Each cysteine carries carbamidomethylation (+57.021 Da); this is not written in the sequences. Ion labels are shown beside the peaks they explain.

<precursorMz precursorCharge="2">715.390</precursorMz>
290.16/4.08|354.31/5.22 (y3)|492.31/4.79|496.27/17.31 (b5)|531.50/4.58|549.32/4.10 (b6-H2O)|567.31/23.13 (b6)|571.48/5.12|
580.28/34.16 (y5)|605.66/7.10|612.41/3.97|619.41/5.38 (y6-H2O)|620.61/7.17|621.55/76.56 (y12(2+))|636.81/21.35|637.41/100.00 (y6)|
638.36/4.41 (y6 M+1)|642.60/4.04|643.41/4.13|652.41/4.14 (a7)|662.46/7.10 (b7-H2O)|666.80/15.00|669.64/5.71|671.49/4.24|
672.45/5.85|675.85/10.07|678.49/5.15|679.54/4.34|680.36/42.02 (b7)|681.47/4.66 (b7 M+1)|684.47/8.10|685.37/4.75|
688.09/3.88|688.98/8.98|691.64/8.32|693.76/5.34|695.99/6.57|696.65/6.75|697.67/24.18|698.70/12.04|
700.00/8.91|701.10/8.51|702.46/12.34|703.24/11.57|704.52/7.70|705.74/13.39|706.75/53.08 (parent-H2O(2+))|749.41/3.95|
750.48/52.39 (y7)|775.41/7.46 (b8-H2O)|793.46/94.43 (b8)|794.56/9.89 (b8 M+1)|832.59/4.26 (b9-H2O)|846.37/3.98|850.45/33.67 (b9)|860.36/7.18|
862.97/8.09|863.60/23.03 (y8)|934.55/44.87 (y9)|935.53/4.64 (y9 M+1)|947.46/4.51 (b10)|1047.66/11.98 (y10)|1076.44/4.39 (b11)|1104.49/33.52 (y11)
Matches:
1. STHGLAILGPENSK[Label:13C(6)] (0.99)
Molecular formula: C55[13C]6H102N18O21 | Theoretical neutral mass: 1428.7668 Da | Matched intensity: 71% | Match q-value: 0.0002 | Source protein: Presequence protease, mitochondrial (Pitrm1, Q8K411) | Protein's organism: Mus musculus | Order taken from the database: S1-T2, N12-K14

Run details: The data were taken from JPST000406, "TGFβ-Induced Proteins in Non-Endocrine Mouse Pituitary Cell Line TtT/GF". The sample was prepared from Mus musculus. The digestion used trypsin. MS/MS acquired on LTQ Orbitrap. Fragment masses are of low resolution, good to about 0.5 m/z.